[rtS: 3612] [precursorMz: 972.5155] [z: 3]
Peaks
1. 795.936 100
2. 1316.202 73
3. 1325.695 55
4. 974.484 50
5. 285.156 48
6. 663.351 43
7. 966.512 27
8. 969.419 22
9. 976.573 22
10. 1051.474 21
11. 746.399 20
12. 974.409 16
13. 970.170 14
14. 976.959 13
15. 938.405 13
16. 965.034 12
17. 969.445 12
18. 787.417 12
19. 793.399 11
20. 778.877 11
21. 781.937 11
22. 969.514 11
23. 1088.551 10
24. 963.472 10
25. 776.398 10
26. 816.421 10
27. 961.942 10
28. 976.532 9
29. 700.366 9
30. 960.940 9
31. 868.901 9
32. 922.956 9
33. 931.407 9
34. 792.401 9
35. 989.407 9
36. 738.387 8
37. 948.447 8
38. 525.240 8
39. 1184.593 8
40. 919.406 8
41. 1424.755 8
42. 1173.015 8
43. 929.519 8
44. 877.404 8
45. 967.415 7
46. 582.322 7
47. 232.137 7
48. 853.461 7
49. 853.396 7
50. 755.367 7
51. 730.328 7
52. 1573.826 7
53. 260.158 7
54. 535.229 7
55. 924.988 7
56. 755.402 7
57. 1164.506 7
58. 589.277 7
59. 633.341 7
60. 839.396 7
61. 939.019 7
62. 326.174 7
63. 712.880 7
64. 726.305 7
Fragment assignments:
m/z 795.936: b15^2+
m/z 1316.202: y24^2+
m/z 1325.695: y12
m/z 285.156: b3
m/z 663.351: y12^2+
m/z 966.512: p-H2O^3+
m/z 746.399: b14^2+
m/z 787.417: b15-NH3^2+
m/z 816.421: y7
m/z 1424.755: y13
m/z 929.519: b18^2+
m/z 582.322: b6
m/z 1573.826: b15-NH3
m/z 589.277: y5
m/z 712.880: y13^2+
Proposed sequence: QGVPSINRPSLDVQVPLGELLNEEPSK
ID confidence: fairly high, 90%
Mods: none
Elemental formula: C127H211N35O43
Monoisotopic mass: 2914.5400 Da
Precursor mass error: -5.3 ppm
Bonds covered: 7 of 26
Protein match: Sec1 family domain-containing protein MIP3 (MIP3, F4IP69)
Residues: 342-368
Protein's organism: Arabidopsis thaliana
Observed mass: 2914.525 Da

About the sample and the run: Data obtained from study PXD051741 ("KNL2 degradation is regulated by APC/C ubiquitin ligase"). The sample was sourced from Arabidopsis thaliana. Sample details: extract: IgG bead affinity purification, in-gel tryptic digest. Digestion: trypsin. The measurements were made on maXis.